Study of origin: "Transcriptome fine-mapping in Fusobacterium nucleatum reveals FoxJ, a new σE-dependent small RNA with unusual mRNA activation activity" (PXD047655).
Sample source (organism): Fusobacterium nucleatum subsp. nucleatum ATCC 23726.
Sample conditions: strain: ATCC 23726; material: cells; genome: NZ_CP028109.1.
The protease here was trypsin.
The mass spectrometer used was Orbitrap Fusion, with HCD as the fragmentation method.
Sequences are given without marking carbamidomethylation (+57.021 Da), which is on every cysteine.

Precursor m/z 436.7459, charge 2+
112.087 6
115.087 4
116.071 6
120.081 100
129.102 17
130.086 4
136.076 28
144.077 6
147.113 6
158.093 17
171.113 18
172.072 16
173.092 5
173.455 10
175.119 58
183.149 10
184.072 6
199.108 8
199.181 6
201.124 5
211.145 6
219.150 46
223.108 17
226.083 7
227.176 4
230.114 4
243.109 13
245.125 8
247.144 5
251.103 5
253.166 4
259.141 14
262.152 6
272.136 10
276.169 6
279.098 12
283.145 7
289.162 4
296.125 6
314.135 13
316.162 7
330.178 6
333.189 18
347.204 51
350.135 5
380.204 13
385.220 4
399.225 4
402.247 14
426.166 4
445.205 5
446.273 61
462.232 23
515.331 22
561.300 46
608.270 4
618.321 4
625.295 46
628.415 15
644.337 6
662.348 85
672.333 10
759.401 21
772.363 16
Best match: LPTDIASR
How sure: high, 99%
Modifications: none
Molecular formula: C37H65N11O13
Bonds covered: 7 of 7
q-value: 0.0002
Taxon: Fusobacterium nucleatum
Neutral mass: 871.477 Da
Residues whose order the peaks leave open: none
Explained peaks: 112.09: imm. R-NH3 | 158.09: y1-NH3 | 175.12: y1 | 183.15: a2 | 211.15: b2 | 245.13: y2-NH3 | 262.15: y2 | 296.13: int. PTD-H2O | 314.14: int. PTD | 316.16: y3-NH3 | 333.19: y3 | 380.20: y7++ | 446.27: y4 | 561.30: y5 | 644.34: y6-H2O | 662.35: y6 | 759.40: y7
Likely co-fragmented peptide: VFYDATR (2+), giving 247.14: b2 | 276.17: y2 | 347.20: y3 | 462.23: y4 | 625.30: y5 | 772.36: y6